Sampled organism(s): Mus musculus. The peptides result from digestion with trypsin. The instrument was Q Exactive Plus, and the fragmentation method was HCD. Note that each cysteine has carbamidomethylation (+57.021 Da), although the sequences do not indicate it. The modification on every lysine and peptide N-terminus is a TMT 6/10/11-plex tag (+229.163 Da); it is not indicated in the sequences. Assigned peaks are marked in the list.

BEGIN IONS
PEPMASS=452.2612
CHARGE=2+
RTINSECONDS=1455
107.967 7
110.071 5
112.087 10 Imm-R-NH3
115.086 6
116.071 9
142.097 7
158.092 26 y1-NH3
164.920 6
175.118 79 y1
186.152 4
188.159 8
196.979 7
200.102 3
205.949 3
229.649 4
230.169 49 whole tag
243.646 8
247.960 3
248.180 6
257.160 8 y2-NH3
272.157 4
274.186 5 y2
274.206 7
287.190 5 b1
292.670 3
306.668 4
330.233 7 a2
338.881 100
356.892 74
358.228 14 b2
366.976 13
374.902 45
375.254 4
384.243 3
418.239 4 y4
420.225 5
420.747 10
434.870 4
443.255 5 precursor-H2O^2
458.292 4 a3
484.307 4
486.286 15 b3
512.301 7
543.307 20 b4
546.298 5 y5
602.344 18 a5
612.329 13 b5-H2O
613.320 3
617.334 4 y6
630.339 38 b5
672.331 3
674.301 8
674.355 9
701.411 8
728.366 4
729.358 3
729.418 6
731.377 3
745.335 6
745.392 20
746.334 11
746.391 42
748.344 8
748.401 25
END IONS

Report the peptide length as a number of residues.
7 residues in total.

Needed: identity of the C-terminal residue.
Arginine, symbol R.

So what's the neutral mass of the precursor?
Computed: 902.508 Da. Method: (m/z − 1.00728) × 2.

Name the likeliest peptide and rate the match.
GAQGSVR
Chance of being right: 99%
Other possibilities: none

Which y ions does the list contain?
y1, y2, y4, y5 and y6.

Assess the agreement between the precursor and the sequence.
-6.4 ppm, based on a calculated m/z of 452.2641.

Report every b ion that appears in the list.
b1, b2, b3, b4 and b5.

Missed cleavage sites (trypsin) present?
Missed sites: 0.